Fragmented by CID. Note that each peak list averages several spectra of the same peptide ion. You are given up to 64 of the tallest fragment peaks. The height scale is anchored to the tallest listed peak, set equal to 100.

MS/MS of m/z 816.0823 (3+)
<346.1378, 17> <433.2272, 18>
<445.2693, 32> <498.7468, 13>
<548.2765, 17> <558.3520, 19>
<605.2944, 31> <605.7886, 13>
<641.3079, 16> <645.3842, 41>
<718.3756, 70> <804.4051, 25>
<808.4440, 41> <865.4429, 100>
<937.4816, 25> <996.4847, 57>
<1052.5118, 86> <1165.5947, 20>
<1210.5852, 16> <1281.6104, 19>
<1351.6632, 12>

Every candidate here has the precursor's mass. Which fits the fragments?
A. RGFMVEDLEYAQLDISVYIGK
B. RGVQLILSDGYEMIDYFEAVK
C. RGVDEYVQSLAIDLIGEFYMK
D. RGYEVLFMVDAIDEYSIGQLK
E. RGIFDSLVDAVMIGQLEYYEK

Candidate D: RGYEVLFMVDAIDEYSIGQLK. Number of matched b and y ions: 0 for A, 0 for B, 1 for C, 19 for D and 0 for E.

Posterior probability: 99%
Fragment assignments: 346.1378 -> internal-MVD; 433.2272 -> b7++; 445.2693 -> y4; 498.7468 -> b8++; 548.2765 -> b9++; 558.3520 -> y5; 605.2944 -> b5; 605.7886 -> b10++; 641.3079 -> b11++; 645.3842 -> y6; 718.3756 -> b6; 808.4440 -> y7; 865.4429 -> b7; 937.4816 -> y8; 996.4847 -> b8; 1052.5118 -> y9; 1165.5947 -> y10; 1210.5852 -> b10; 1281.6104 -> b11; 1351.6632 -> y12